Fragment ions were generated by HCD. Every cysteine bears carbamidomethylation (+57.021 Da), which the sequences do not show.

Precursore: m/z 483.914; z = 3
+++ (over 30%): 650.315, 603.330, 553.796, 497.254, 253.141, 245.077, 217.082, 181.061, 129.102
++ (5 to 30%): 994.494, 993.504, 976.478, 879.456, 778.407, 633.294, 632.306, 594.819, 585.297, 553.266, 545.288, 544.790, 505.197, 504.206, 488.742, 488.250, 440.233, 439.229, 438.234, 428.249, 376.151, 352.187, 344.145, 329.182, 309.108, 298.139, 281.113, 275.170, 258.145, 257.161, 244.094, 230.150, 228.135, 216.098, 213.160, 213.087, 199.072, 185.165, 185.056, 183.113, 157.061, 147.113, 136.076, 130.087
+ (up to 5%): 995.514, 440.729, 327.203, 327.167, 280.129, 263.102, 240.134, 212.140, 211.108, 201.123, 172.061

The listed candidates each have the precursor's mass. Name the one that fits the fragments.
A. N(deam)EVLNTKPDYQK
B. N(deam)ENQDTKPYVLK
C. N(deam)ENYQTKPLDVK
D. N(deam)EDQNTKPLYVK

Selected: A, N(deam)EVLNTKPDYQK. b and y ions with a match: 14 for A, 3 for B, 3 for C and 3 for D.

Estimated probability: 99%
Annotated peaks:
129.10 → y1-H2O+
130.09 → y1-NH3+
136.08 → immonium Y
147.11 → y1+
185.17 → internal VL-CO
211.11 → y3-NH3++
212.14 → internal TK-H2O
213.09 → internal PD
213.16 → internal VL
216.10 → internal NT
217.08 → a2+
228.14 → internal LN
230.15 → internal TK
245.08 → b2+
257.16 → y2-H2O+
258.15 → y2-NH3+
275.17 → y2+
327.20 → internal VLN
329.18 → internal LNT
344.15 → b3+
376.15 → internal PDY
428.25 → internal VLNT
438.23 → y3+
440.23 → y7++
440.73 → b8-NH3++
488.25 → y8-H2O++
488.74 → y8-NH3++
497.25 → y8++
504.21 → internal PDYQ
544.79 → y9-H2O++
545.29 → y9-NH3++
553.27 → y4+
553.80 → y9++
594.82 → y10-NH3++
603.33 → y10++
632.31 → y5-H2O+
633.29 → y5-NH3+
650.32 → y5+
778.41 → y6+
879.46 → y7+
976.48 → y8-NH3+
993.50 → y8+